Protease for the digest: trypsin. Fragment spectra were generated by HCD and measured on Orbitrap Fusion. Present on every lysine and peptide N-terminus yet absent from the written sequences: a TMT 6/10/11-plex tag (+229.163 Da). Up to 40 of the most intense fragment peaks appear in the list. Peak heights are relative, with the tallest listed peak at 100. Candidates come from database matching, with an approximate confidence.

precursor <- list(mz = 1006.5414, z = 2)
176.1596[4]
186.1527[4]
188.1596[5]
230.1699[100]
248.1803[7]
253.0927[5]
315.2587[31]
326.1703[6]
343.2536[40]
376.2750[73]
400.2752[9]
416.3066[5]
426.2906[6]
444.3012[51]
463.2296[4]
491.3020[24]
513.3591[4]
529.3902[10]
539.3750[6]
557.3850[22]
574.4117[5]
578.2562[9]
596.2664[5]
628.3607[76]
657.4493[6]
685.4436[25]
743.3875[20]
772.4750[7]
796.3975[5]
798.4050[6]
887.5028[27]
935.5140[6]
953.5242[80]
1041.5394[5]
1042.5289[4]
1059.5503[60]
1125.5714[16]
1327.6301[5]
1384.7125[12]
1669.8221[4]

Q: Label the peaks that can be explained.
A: 376.2750 y1 +K; 491.3020 y2 +D; 628.3607 y3 +H; 743.3875 y4 +D; 953.5242 y6 +PI; 1125.5714 y8 +GD; 1327.6301 y10 +SD; 1669.8221 y13 +TIQ; 343.2536 b1 +I; 444.3012 b2 +T; 557.3850 b3 +I; 685.4436 b4 +Q; 772.4750 b5 +S; 887.5028 b6 +D; 1059.5503 b8 +GD; 1384.7125 b11 +PID; 935.5140 y6-H2O; 426.2906 b2-H2O; 539.3750 b3-H2O; 1041.5394 b8-H2O; 1042.5289 b8-NH3; 315.2587 a1; 416.3066 a2; 529.3902 a3; 657.4493 a4; 253.0927 internal-DH; 326.1703 internal-DPI; 463.2296 internal-PIDH; 578.2562 internal-PIDHD; 230.1699 cleaved tag

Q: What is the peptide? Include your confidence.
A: ITIQSDGDPIDHDK
Confidence: 0.99

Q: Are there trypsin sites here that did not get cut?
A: No site was missed.

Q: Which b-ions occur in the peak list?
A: b1, b2, b3, b4, b5, b6, b8 and b11.

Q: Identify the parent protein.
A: Protein 4.1 homolog (cora, Q9V8R9), residues 1657 to 1670 (not unique: other genes encoding it, 1).

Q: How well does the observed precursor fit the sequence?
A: m/z calculated: 1006.5387. Resulting error: +2.7 ppm.